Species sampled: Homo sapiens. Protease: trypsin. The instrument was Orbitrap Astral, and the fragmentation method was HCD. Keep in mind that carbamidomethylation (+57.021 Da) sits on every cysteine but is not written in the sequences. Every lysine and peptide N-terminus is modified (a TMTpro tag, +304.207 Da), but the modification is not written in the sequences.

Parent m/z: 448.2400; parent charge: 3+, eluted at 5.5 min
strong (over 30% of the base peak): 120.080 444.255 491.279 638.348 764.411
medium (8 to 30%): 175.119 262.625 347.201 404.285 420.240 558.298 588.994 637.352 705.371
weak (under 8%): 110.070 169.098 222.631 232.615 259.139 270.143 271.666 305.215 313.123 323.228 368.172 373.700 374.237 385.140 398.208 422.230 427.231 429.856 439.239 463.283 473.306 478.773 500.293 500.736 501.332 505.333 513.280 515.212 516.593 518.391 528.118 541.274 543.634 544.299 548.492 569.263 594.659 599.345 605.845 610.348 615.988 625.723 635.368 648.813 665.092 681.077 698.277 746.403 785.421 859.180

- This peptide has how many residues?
  It contains 9 residues.

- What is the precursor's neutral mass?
  From (m/z − 1.00728) × 3 we get 1341.698 Da.

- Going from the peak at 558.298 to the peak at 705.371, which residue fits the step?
  The distance between the peaks is 147.073, which fits the residue mass of phenylalanine (F), 147.068.

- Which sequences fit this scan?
  DAFFNPATR, 99%

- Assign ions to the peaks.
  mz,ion
120.080,F immonium
638.348,b3
444.255,y4
491.279,b2
558.298,y5
420.240,b1
705.371,y6
175.119,y1
347.201,y3
463.283,a2
222.631,y4++
785.421,b4
610.348,a3
541.274,y5-NH3
259.139,y2-NH3
305.215,tag ion
427.231,y4-NH3
169.098,int. PA
270.143,int. PAT

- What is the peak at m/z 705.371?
  The peak at m/z 705.371 comes from y6, that is, the last 6 residues (FNPATR), charge 1+.

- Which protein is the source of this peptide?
  Anoctamin-6 (ANO6, Q4KMQ2), residues 200 to 208.